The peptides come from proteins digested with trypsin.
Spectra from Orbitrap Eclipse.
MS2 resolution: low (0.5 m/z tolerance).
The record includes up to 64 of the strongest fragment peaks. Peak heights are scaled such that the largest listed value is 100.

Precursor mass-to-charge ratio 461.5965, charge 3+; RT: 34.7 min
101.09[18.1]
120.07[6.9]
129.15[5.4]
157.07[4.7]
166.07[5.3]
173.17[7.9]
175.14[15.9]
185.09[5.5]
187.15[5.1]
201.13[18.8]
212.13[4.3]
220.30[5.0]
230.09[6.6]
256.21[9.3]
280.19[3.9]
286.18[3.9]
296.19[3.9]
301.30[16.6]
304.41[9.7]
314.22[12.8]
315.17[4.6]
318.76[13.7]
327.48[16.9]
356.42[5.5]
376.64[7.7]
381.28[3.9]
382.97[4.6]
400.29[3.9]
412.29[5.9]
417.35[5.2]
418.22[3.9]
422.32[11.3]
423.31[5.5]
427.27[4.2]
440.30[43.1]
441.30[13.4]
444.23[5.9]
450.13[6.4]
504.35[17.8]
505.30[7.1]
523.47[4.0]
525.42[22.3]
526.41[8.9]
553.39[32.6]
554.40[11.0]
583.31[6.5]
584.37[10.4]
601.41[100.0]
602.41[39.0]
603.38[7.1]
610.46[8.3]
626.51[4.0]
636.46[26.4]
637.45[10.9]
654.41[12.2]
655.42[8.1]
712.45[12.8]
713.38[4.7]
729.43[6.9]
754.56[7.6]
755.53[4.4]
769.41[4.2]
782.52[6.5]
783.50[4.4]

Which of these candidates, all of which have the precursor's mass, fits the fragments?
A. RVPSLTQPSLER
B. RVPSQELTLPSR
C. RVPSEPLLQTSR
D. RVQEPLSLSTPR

Answer: A, RVPSLTQPSLER.

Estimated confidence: firm
Interpreted peaks: [(175.14, "y1"), (256.21, "b2"), (286.18, "y2-H2O"), (301.30, "y5 2+"), (318.76, "b6-H2O 2+"), (400.29, "y3-NH3"), (417.35, "y3"), (422.32, "b4-H2O"), (440.30, "b4 or b8 2+"), (504.35, "y4"), (505.30, "y4 M+1"), (525.42, "a5"), (553.39, "b5"), (554.40, "b5 M+1"), (583.31, "y5-H2O"), (584.37, "y5-NH3"), (601.41, "y5"), (602.41, "y5 M+1"), (636.46, "b6-H2O"), (637.45, "b6-H2O M+1"), (654.41, "b6"), (729.43, "y6"), (782.52, "b7")]